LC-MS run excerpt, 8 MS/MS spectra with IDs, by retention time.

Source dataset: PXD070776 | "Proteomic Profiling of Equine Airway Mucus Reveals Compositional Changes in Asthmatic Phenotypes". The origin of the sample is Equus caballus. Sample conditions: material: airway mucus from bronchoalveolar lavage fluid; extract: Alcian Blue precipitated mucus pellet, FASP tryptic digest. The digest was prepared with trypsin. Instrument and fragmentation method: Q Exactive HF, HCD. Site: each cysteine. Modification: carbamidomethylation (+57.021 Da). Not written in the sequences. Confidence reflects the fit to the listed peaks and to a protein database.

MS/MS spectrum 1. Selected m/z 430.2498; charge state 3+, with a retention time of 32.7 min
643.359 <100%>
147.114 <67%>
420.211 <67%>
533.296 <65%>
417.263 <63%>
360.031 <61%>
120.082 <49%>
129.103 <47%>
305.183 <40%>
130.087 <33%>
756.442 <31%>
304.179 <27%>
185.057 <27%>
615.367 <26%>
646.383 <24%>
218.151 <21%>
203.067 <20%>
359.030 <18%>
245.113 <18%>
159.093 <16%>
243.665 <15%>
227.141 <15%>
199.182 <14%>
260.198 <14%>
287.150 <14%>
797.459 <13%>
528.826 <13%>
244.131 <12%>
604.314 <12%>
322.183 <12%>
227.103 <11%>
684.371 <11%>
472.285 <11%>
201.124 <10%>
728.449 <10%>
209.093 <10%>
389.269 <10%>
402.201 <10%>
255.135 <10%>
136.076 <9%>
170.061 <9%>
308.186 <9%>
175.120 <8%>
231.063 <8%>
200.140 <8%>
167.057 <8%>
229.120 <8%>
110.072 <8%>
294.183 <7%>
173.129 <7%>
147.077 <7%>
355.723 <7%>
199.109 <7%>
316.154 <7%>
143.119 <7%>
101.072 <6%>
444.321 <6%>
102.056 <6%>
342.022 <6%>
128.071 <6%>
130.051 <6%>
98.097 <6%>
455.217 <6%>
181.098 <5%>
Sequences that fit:
* FRLPELLDSAK - firm
Mods: none
Share of listed intensity explained: 68%
Source protein: N-acylglucosamine 2-epimerase (RENBP, F7B0V7)
Location: 85-95
Protein's organism: Equus caballus
Neutral mass: 1287.728 Da
Fragment matches:
102.056,imm E
120.082,imm F
129.103,y1-H2O
130.087,y1-NH3
147.114,y1
185.057,int(DS-H2O)
199.109,int(PE-CO)
200.140,y2-H2O
201.124,y2-NH3
203.067,int(DS)
209.093,int(PE-H2O)
218.151,y2
227.103,int(PE)
229.120,int(LD)
287.150,b2-NH3
304.179,b2
305.183,y3
316.154,int(LDS)
322.183,b5²⁺
389.269,a3
402.201,y4-H2O
417.263,b3
420.211,y4
533.296,y5
615.367,a5
643.359,b5
646.383,y6
728.449,a6
756.442,b6

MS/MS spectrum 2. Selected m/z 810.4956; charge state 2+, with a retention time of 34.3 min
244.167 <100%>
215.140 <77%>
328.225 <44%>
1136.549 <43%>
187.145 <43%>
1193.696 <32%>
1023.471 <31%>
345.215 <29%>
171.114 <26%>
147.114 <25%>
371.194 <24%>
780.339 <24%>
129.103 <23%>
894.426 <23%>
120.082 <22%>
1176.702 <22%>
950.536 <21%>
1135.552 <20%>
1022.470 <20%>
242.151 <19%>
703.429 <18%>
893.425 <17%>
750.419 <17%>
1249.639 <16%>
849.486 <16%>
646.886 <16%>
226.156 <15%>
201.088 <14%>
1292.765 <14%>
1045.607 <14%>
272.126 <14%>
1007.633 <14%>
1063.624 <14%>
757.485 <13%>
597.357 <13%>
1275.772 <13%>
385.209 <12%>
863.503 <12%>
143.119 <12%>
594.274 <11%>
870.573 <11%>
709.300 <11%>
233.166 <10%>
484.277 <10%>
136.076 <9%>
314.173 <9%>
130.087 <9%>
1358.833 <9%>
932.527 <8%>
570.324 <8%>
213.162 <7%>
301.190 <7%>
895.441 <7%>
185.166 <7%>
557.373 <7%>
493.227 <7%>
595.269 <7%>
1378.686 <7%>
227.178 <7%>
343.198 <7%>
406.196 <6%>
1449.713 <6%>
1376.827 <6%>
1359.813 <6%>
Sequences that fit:
* TLLVGEHLSIIVTPK - firm
Mods: none
Share of listed intensity explained: 57%
Source protein: Complement C5 (C5, A0A9L0RMF3)
Location: 475-489
Protein's organism: Equus caballus
Neutral mass: 1618.977 Da
Fragment matches:
129.103,y1-H2O
130.087,y1-NH3
147.114,y1
185.166,int(LV-CO)
187.145,a2
213.162,int(LV)
215.140,b2
226.156,y2-H2O
227.178,int(LL)
244.167,y2
328.225,b3
345.215,y3
557.373,y5
597.357,y11²⁺
646.886,y12²⁺
703.429,y13²⁺
750.419,b7
757.485,y7
863.503,b8
870.573,y8
932.527,b9-H2O
950.536,b9
1007.633,y9
1045.607,b10-H2O
1063.624,b10
1176.702,b11
1193.696,y11
1275.772,b12
1292.765,y12
1376.827,b13

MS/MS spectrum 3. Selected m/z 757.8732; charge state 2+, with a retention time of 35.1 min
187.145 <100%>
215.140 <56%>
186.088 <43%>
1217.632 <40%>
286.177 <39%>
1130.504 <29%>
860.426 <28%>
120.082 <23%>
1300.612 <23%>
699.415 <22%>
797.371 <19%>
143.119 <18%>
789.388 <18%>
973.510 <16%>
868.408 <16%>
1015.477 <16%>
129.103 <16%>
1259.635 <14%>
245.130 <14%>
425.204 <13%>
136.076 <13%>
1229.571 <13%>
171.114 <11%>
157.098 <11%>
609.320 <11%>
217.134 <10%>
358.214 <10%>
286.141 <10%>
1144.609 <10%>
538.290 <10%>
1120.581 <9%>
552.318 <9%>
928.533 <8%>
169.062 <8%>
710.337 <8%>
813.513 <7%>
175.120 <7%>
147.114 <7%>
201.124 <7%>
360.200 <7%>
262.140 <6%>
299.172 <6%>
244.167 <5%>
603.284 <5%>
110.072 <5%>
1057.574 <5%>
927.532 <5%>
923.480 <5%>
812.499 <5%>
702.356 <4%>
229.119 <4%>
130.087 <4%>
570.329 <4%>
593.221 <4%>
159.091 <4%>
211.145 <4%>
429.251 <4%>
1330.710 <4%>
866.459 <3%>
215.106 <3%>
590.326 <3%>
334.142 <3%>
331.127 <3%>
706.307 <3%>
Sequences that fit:
* TIAVDFASGDIYDK - firm
Mods: none
Share of listed intensity explained: 55%
Source protein: Very-long-chain 3-oxoacyl-CoA reductase (HSD17B12, A0A5F5PMD5)
Location: 104-117
Protein's organism: Equus caballus
Neutral mass: 1513.732 Da
Fragment matches:
120.082,imm F
129.103,y1-H2O
130.087,y1-NH3
136.076,imm Y
143.119,int(AV-CO)
147.114,y1
171.114,int(AV)
187.145,a2
201.124,int(DI-CO)
215.140,b2
229.119,int(DI)
262.140,y2
286.141,int(AVD)
286.177,b3
331.127,int(ASGD)
334.142,int(DFA)
425.204,y3
538.290,y4
710.337,y6
797.371,y7
868.408,y8
1015.477,y9
1130.504,y10
1229.571,y11
1300.612,y12

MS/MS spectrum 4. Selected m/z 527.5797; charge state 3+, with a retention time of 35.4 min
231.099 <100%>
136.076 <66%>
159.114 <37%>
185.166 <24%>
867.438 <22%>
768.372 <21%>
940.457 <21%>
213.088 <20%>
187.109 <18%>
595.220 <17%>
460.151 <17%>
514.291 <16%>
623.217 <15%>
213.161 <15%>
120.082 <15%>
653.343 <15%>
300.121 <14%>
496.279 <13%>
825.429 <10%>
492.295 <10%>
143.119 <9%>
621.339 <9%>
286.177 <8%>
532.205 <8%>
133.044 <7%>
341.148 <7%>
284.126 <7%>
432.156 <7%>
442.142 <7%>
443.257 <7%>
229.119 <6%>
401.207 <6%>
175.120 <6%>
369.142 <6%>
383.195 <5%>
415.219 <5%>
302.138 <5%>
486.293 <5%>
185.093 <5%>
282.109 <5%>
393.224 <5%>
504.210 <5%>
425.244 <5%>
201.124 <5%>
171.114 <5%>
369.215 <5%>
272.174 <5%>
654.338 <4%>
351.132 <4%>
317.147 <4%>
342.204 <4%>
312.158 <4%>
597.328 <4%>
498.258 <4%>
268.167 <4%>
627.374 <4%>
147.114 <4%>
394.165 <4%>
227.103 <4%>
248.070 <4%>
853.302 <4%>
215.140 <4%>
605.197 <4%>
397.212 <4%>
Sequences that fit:
* IVETALTPDSCYPD - firm
Mods: only the fixed ones
Share of listed intensity explained: 53%
Neutral mass: 1579.717 Da
Fragment matches:
133.044,imm C(cam)
136.076,imm Y
185.166,a2
201.124,int(VE-CO)
213.088,y2-H2O
213.161,b2
215.140,int(LT)
229.119,int(VE)
231.099,y2
248.070,int(SC)
282.109,int(PDS-H2O)
284.126,int(ETA-H2O)
300.121,int(PDS)
302.138,int(ETA)
342.204,b3
394.165,y3
415.219,int(ETAL)
425.244,b4-H2O
443.257,b4
460.151,int(PDSC)
486.293,a5
496.279,b5-H2O
514.291,b5
623.217,y5-H2O
627.374,b6
853.302,y7
Probable co-eluting peptide: SVVDSFFPR/2 at m/z 527.27, with y1 175.120, b2 187.109, y2 272.174, b3 286.177, b4 401.207, y5 653.343, y6 768.372, y7 867.438

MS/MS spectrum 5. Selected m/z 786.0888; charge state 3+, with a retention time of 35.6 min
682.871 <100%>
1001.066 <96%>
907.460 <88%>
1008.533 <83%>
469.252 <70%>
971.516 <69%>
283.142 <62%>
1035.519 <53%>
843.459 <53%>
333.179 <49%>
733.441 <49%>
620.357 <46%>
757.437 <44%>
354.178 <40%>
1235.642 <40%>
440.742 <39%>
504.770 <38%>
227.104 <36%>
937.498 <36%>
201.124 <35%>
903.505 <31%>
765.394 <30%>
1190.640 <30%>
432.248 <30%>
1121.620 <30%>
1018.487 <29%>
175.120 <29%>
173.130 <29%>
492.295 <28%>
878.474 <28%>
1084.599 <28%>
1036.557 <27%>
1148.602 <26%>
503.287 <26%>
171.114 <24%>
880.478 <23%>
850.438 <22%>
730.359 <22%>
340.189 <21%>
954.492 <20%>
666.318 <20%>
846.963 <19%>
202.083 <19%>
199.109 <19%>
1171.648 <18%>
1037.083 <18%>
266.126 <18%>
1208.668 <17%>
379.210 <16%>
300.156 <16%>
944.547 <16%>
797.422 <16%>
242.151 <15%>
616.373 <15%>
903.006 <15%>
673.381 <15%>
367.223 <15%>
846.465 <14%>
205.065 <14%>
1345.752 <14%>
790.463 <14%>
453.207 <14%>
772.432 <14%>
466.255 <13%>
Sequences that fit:
* HQILQLM[+15.9949]GALSLQGSM[+15.9949]LAVGEK - firm
Mods: oxidation on M7 and oxidation on M16
Share of listed intensity explained: 59%
Source protein: Pulmonary surfactant-associated protein A (SFTPA1, Q95L88)
Location: 116-137
Protein's organism: Equus caballus
Neutral mass: 2355.245 Da
Fragment matches:
171.114,int(AV)
173.130,int(LS-CO)
201.124,int(LS)
205.065,int(M[+15.9949]G)
242.151,int(QI)
266.126,b2
333.179,y3
367.223,b6²⁺
379.210,b3
432.248,y4
440.742,b7²⁺
469.252,b8²⁺
492.295,b4
503.287,y5
504.770,b9²⁺
616.373,y6
620.357,b5
733.441,b6
797.422,b15²⁺
843.459,y9-CH4SO
850.438,y8
880.478,b7
907.460,y9
937.498,b8
954.492,b18-NH3²⁺
971.516,y10-CH4SO
1008.533,b9
1018.487,y10-NH3
1035.519,y10
1084.599,y11-CH4SO
1121.620,b10
1148.602,y11
1190.640,b11-H2O
1235.642,y12

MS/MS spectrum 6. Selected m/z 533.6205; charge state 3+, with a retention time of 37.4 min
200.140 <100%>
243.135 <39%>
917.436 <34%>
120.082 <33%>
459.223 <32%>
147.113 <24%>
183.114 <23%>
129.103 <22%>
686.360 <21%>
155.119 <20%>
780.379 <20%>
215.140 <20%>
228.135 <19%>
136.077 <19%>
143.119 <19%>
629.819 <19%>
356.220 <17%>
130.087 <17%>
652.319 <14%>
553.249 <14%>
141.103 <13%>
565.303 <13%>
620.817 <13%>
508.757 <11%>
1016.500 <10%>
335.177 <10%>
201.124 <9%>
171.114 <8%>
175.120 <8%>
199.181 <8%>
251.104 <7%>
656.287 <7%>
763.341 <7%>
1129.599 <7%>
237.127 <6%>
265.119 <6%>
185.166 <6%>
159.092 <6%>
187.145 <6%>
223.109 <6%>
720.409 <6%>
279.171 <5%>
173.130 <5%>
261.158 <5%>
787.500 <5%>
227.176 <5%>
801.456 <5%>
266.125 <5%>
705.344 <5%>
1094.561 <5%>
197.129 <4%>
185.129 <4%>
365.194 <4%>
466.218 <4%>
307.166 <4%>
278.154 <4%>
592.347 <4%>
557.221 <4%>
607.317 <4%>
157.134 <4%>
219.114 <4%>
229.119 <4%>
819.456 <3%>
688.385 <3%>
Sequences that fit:
* NIIELVHQVSMGMK - firm
Mods: none
Share of listed intensity explained: 63%
Neutral mass: 1597.840 Da
Fragment matches:
129.103,y1-H2O
130.087,y1-NH3
147.113,y1
199.181,int(II-CO)
200.140,a2
215.140,int(IE-CO)
227.176,int(II)
228.135,b2
243.135,int(IE)
266.125,int(HQ)
278.154,y2
335.177,y3
356.220,int(IIE)
365.194,int(VHQ)
459.223,y8²⁺
466.218,y4
508.757,y9²⁺
553.249,y5
565.303,y10²⁺
620.817,y11-H2O²⁺
629.819,y11²⁺
652.319,y6
686.360,y12²⁺
780.379,y7
917.436,y8
1016.500,y9
1129.599,y10

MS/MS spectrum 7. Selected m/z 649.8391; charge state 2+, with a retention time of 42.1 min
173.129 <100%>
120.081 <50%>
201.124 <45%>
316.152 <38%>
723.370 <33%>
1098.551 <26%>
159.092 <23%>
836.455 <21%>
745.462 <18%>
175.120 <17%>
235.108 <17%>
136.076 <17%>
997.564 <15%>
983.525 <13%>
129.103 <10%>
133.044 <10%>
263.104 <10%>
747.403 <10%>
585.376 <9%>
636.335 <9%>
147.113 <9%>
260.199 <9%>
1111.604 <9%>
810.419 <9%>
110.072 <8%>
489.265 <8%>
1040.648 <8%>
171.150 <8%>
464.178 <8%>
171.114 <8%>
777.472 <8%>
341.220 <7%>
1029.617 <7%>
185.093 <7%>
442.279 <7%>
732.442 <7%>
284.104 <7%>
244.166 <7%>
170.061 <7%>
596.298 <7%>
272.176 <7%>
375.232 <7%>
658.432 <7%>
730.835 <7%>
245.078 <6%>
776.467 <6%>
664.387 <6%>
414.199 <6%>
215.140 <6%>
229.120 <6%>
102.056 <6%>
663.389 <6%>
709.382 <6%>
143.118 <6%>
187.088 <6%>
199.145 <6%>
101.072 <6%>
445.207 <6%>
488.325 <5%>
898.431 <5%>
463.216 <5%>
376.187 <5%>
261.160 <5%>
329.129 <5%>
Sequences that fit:
* SLDFLSFNDLK - firm
Mods: none
Share of listed intensity explained: 55%
Source protein: N-acetylneuraminate lyase (NPL, A0A3Q2HF67)
Location: 314-324
Protein's organism: Equus caballus
Neutral mass: 1297.664 Da
Fragment matches:
120.081,imm F
129.103,y1-H2O
147.113,y1
173.129,a2
201.124,b2
229.120,int(LD)
235.108,int(SF)
260.199,y2
261.160,int(FL)
263.104,int(DF)
316.152,b3
376.187,int(LDF)
445.207,b4-H2O
463.216,b4
464.178,int(SFND)
489.265,y4
636.335,y5
723.370,y6
836.455,y7
983.525,y8
1098.551,y9

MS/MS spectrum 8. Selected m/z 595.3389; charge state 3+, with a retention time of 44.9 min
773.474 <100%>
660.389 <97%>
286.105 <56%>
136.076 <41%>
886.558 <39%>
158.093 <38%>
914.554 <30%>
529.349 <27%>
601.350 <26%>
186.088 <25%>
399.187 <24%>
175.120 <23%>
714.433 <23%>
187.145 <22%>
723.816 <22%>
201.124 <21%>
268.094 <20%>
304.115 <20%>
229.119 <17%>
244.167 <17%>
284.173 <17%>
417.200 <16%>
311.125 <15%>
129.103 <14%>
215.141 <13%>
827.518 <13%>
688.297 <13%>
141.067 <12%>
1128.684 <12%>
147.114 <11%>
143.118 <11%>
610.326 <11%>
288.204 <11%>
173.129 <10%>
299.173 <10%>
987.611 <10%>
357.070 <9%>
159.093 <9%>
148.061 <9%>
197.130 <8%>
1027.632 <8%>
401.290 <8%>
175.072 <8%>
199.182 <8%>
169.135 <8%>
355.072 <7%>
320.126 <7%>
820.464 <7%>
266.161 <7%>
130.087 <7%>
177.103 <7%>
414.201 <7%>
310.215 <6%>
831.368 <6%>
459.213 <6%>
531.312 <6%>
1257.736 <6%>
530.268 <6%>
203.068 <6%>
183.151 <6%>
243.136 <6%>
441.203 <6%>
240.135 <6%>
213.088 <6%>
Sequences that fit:
* NALDIETLSILGFIHK - firm
Mods: none
Share of listed intensity explained: 24%
Source protein: Interferon induced protein with tetratricopeptide repeats 1 (LOC100630879, A0A5F5PQI8)
Location: 405-420
Protein's organism: Equus caballus
Neutral mass: 1782.995 Da
Fragment matches:
129.103,y1-H2O
130.087,y1-NH3
147.114,y1
158.093,a2
186.088,b2
266.161,y2-H2O
284.173,y2
299.173,b3
414.201,b4
459.213,int(DIET)
601.350,y5
714.433,y6
827.518,y7
914.554,y8
1027.632,y9
1128.684,y10
1257.736,y11